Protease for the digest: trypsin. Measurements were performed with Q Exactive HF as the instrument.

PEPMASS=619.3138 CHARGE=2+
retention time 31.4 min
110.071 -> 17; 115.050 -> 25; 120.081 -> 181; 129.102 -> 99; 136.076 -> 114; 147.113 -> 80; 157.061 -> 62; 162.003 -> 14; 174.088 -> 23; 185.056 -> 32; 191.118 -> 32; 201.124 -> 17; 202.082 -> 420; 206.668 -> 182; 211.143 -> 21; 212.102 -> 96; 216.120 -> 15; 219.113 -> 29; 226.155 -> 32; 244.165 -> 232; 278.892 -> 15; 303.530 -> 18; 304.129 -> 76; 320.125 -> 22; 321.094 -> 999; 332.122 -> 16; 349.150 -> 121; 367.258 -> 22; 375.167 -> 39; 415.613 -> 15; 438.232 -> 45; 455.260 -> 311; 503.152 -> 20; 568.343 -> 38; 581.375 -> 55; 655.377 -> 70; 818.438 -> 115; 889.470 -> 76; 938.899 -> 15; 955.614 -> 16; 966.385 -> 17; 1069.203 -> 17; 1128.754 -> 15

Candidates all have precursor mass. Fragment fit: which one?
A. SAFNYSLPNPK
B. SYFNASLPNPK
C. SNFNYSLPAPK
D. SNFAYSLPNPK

Final answer: D, SNFAYSLPNPK.

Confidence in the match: 99%
Fragment ions: 147.113 [y1], 244.165 [y2], 455.260 [y4], 568.343 [y5], 655.377 [y6], 818.438 [y7], 889.470 [y8], 202.082 [b2], 349.150 [b3], 129.102 [y1-18], 226.155 [y2-18], 438.232 [y4-17], 185.056 [b2-17], 332.122 [b3-17], 174.088 [a2], 191.118 [internal FA-28], 201.124 [internal SL], 211.143 [internal LP], 212.102 [internal PN], 219.113 [internal FA], 120.081 [F immonium], 136.076 [Y immonium]